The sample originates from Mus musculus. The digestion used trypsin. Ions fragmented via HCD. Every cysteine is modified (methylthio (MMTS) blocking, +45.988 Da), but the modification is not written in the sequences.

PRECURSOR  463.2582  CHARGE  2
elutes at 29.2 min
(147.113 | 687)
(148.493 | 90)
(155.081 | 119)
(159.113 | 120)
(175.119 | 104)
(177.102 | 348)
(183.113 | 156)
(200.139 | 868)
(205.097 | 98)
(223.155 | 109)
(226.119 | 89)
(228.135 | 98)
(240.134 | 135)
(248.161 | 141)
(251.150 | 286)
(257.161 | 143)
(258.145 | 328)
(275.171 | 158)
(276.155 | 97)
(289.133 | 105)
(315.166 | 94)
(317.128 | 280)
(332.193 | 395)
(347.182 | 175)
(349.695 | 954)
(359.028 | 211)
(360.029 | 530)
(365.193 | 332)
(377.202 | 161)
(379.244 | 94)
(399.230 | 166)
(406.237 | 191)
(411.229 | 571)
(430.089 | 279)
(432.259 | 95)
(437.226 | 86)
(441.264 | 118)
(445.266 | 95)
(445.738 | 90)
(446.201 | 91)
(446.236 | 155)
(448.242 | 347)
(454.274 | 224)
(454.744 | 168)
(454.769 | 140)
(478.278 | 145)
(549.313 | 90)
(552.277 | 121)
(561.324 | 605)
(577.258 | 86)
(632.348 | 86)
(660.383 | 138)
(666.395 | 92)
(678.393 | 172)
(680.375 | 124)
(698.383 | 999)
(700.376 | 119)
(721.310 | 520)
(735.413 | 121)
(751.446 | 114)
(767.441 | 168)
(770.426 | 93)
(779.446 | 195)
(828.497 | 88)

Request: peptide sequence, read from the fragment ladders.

The precursor is at m/z 463.2582, its charge is 2+, and its neutral mass is 924.502 Da.

y ladder, starting at 19.018 for water plus a proton, read from the C-terminus:
y1 147.113: +128.095 = K
y2 276.155: +129.042 = E
y3 377.202: +101.047 = T
y4 448.242: +71.040 = A
y5 561.324: +113.082 = L/I
y6 698.383: +137.059 = H
Gap between the last y ion and the whole peptide (MH+): 227.13 = possibly A + R, or L/I + N, or Q + V

b series, N-terminal end first, starting from the mass of a proton (1.007):
b2 228.135: +227.128 = possibly A + R, or L/I + N, or Q + V
b3 365.193: +137.058 = H
b4 478.278: +113.085 = L/I
b5 549.313: +71.035 = A
Mass difference, last b ion to MH+ minus H2O: 358.19 = residues not identified by this step

Partial sequence: [gap 227.128]HLATEK. L stands for leucine or isoleucine, which have the same mass.

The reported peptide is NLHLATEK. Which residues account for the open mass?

227.128: NL, 227.127 by calculation
The peptide's calculated mass is 924.503 Da.

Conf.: 99%
Peak assignments: [(147.113, "y1"), (276.155, "y2"), (377.202, "y3"), (448.242, "y4"), (561.324, "y5"), (698.383, "y6"), (349.695, "y6^2"), (406.237, "y7^2"), (228.135, "b2"), (365.193, "b3"), (478.278, "b4"), (549.313, "b5"), (258.145, "y2-H2O"), (680.375, "y6-H2O"), (347.182, "b3-H2O"), (632.348, "b6-H2O"), (200.139, "a2"), (454.744, "parent-NH3^2"), (223.155, "int LH-CO"), (251.150, "int LH")]